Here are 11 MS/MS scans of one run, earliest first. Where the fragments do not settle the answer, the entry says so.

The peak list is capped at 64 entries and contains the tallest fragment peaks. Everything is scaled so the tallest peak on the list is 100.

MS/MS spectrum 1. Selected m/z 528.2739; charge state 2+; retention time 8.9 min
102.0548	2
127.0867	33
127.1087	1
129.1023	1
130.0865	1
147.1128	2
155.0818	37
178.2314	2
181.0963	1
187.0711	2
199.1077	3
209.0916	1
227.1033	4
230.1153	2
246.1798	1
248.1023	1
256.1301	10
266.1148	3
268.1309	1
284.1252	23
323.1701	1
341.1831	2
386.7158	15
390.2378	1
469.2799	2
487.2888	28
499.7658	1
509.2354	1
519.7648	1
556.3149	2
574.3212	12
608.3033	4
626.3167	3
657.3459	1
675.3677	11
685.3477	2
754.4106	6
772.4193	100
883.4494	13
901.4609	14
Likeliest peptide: no reliable match

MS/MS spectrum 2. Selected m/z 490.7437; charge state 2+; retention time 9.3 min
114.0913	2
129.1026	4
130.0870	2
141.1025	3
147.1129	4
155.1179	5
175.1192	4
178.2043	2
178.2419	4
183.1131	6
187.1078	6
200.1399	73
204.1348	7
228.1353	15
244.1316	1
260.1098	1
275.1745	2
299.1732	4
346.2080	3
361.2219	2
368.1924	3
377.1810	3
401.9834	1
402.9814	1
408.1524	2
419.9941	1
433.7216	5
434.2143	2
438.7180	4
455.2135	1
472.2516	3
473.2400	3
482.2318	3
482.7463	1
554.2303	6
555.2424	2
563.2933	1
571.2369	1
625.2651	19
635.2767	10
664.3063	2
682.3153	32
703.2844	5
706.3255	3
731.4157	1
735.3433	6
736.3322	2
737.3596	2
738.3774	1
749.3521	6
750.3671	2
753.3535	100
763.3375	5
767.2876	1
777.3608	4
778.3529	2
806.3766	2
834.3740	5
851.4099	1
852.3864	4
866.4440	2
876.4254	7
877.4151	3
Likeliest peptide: NIAGAADAAGK and a sodium ion in place of a proton (+21.982 Da), position not fixed by the fragments, good, 90%
Fragment matches: 129.1026 = y1-H2O+, 130.0870 = y1-NH3+, 147.1129 = y1+, 187.1078 = y2-NH3+, 200.1399 = a2+, 204.1348 = y2+, 228.1353 = b2+, 275.1745 = y3+, 299.1732 = b3+, 346.2080 = y4+, 377.1810 = y9++, 433.7216 = y10++, 482.2318 = precursor-NH3++, 635.2767 = b7+, 664.3063 = y8-H2O+, 682.3153 = y8+, 706.3255 = b8+, 735.3433 = y9-H2O+, 736.3322 = y9-NH3+, 753.3535 = y9+, 777.3608 = b9+, 806.3766 = a10+, 834.3740 = b10+, 866.4440 = y10+

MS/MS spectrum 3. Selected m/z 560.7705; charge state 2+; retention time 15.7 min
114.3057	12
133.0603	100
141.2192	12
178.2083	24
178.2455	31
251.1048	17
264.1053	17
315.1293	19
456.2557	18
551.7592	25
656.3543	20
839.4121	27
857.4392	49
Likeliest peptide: KDVLEANSMN, fair, 75%; or something unlisted, speculative, 25%
Fragment matches: 133.0603 = y1+, 264.1053 = y2+, 315.1293 = int(EAN), 551.7592 = precursor-H2O++, 656.3543 = b6+, 839.4121 = b8-H2O+, 857.4392 = b8+

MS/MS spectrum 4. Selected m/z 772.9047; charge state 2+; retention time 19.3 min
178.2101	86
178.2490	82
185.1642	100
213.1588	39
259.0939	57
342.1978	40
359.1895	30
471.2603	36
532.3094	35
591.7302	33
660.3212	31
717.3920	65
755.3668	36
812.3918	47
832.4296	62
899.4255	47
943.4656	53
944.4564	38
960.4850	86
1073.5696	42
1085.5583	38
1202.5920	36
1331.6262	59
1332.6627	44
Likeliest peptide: IVEEIQDGQGNTIK via the M+1 peak, firm, 99%
Fragment matches: 185.1642 = a2+, 213.1588 = b2+, 259.0939 = int(EE), 342.1978 = b3+, 532.3094 = y5+, 717.3920 = y7+, 832.4296 = y8+, 943.4656 = y9-NH3+, 960.4850 = y9+, 1073.5696 = y10+, 1202.5920 = y11+, 1331.6262 = y12+

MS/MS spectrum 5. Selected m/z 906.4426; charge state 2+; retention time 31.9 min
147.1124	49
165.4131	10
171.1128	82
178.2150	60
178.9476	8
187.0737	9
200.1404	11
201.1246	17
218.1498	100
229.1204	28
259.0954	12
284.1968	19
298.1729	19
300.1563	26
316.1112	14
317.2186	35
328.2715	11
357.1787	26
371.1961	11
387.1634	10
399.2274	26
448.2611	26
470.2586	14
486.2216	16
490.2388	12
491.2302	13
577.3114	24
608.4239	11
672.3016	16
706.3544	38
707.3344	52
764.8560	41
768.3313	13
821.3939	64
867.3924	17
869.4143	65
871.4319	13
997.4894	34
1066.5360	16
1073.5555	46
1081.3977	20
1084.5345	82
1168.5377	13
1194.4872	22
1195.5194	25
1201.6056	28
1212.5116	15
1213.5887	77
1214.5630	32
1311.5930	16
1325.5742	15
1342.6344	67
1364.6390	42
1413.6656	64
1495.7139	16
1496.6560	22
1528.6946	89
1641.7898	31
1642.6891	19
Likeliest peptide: unidentified

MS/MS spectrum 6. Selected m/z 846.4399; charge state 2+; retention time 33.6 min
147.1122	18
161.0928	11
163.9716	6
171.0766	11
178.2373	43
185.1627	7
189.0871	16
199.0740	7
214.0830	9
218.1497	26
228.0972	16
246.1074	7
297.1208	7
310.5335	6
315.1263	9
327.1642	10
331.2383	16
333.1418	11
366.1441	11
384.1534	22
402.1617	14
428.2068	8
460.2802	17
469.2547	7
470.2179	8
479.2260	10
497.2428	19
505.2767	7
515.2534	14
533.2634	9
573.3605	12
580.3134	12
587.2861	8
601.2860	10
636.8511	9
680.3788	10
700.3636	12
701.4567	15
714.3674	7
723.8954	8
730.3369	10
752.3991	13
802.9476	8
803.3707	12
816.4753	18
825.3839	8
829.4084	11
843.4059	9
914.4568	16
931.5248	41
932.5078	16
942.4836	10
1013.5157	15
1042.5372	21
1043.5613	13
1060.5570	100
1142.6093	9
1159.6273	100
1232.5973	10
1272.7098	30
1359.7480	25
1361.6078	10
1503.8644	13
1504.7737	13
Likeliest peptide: STGSSLVEDDKIELAK, firm, 99%
Fragment matches: 147.1122 = y1+, 161.0928 = a2+, 171.0766 = b2-H2O+, 189.0871 = b2+, 218.1497 = y2+, 228.0972 = b3-H2O+, 246.1074 = b3+, 315.1263 = b4-H2O+, 331.2383 = y3+, 333.1418 = b4+, 402.1617 = b5-H2O+, 460.2802 = y4+, 515.2534 = b6-H2O+, 533.2634 = b6+, 573.3605 = y5+, 580.3134 = y10++, 636.8511 = y11++, 680.3788 = y12++, 701.4567 = y6+, 723.8954 = y13++, 752.3991 = y14++, 816.4753 = y7+, 931.5248 = y8+, 1042.5372 = y9-H2O+, 1060.5570 = y9+, 1142.6093 = y10-NH3+, 1159.6273 = y10+, 1232.5973 = b12+, 1272.7098 = y11+, 1359.7480 = y12+

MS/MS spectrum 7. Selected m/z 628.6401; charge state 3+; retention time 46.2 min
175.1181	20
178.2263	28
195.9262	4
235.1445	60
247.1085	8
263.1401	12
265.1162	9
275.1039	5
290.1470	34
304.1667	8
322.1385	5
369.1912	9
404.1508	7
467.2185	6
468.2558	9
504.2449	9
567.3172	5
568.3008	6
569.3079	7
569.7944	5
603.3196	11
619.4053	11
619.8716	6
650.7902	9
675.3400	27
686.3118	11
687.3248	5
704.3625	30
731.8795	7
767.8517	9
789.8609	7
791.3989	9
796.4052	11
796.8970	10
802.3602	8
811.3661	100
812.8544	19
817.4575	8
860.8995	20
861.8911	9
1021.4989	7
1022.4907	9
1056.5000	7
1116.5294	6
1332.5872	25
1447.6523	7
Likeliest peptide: EYELPDGQIITVAEER with a sodium ion in place of a proton (+21.982 Da); the site is not settled, good, 90%
Fragment matches: 175.1181 = y1+, 265.1162 = a2+, 275.1039 = b2-H2O+, 304.1667 = y2+, 404.1508 = b3-H2O+, 504.2449 = y4+, 603.3196 = y5+, 675.3400 = y12++, 687.3248 = y6-NH3+, 704.3625 = y6+, 731.8795 = y13++, 796.4052 = y14++, 817.4575 = y7+

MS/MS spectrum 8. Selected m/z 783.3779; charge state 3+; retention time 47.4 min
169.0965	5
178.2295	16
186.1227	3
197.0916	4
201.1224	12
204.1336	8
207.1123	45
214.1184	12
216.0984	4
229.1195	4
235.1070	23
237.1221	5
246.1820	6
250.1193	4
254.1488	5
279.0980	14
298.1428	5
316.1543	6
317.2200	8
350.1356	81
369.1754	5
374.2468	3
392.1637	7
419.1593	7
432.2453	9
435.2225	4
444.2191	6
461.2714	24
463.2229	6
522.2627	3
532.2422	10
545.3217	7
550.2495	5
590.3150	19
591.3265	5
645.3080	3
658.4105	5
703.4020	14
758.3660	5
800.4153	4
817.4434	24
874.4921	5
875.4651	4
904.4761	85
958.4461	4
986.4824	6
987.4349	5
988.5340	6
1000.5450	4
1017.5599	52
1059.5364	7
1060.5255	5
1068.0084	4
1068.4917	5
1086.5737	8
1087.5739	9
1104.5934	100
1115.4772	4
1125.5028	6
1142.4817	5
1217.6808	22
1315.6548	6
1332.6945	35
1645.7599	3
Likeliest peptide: none found

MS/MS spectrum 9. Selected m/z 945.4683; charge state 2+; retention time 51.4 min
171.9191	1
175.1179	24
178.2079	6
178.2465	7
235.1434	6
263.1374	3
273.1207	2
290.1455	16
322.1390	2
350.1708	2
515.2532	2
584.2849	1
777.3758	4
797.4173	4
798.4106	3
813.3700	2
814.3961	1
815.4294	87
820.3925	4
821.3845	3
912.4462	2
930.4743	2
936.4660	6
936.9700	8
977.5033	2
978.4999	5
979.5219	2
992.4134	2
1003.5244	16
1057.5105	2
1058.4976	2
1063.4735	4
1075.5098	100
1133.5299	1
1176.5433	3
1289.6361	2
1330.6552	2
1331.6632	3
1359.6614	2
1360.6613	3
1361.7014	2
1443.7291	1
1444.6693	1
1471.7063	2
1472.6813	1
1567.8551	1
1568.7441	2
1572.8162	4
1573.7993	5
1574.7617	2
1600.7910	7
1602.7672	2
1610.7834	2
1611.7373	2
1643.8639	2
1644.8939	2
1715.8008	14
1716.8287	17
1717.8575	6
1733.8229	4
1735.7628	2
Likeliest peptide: YVSYALLAGDPSVLEDR and a sodium ion in place of a proton (+21.982 Da), position not fixed by the fragments, tentative, 40%; or something unlisted, tentative, 60%
Fragment matches: 175.1179 = y1+, 235.1434 = a2+, 263.1374 = b2+, 273.1207 = y2-NH3+, 290.1455 = y2+, 322.1390 = int(SYA), 350.1708 = b3+, 515.2532 = y4-NH3+, 797.4173 = y7-H2O+, 798.4106 = y7-NH3+, 814.3961 = y15++, 815.4294 = y7+, 936.4660 = precursor-H2O++, 936.9700 = precursor-NH3++, 992.4134 = y9-NH3+, 1057.5105 = b10-H2O+, 1063.4735 = y10-NH3+, 1075.5098 = b10+, 1176.5433 = y11-NH3+, 1289.6361 = y12-NH3+, 1359.6614 = y13-H2O+, 1360.6613 = y13-NH3+, 1600.7910 = b15+, 1610.7834 = y15-NH3+, 1715.8008 = b16+

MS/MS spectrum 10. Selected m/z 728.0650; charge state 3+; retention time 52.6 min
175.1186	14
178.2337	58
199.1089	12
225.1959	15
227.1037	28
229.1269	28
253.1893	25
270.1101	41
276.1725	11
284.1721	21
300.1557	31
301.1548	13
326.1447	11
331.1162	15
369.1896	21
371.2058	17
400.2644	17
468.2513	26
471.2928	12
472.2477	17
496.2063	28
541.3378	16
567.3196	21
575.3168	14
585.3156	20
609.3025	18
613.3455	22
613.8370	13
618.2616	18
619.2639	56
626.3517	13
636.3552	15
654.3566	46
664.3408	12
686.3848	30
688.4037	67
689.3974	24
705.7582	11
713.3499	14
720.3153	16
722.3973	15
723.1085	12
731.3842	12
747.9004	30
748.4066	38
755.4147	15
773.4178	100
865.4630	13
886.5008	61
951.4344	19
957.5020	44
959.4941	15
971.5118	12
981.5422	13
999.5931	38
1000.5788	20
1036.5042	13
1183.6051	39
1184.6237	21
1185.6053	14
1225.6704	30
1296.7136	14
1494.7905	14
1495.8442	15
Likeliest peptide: not identified

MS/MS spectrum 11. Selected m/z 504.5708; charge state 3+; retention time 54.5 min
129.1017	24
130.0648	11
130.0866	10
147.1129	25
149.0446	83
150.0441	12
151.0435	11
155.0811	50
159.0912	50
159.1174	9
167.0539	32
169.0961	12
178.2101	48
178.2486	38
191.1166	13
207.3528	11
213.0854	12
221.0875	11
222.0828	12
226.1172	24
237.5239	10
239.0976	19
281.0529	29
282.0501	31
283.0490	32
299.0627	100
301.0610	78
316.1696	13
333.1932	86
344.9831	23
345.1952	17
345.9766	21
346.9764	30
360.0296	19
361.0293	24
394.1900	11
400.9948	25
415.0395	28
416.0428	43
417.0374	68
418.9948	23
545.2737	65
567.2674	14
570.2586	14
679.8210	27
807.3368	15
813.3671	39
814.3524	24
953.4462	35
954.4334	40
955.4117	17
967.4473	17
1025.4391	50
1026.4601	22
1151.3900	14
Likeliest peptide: GPAFWGTLDPDWK plus a sodium ion in place of a proton (+21.982 Da), site not determined, good, 90%
Fragment matches: 129.1017 = y1-H2O+, 130.0866 = y1-NH3+, 147.1129 = y1+, 155.0811 = b2+, 159.0912 = immonium W, 226.1172 = b3+, 316.1696 = y2-NH3+, 333.1932 = y2+, 545.2737 = y4+, 570.2586 = y9++, 953.4462 = y8+, 967.4473 = b9+

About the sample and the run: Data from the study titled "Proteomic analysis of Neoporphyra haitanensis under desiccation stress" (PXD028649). Taxonomy: Pyropia haitanensis. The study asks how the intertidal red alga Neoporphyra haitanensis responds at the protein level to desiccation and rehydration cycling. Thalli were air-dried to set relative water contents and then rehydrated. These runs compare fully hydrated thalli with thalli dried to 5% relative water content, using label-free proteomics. Experimental condition: material: thalli; treatment: hydrated (control). Cleaved with trypsin. Which instrument and fragmentation? Orbitrap Fusion Lumos and HCD.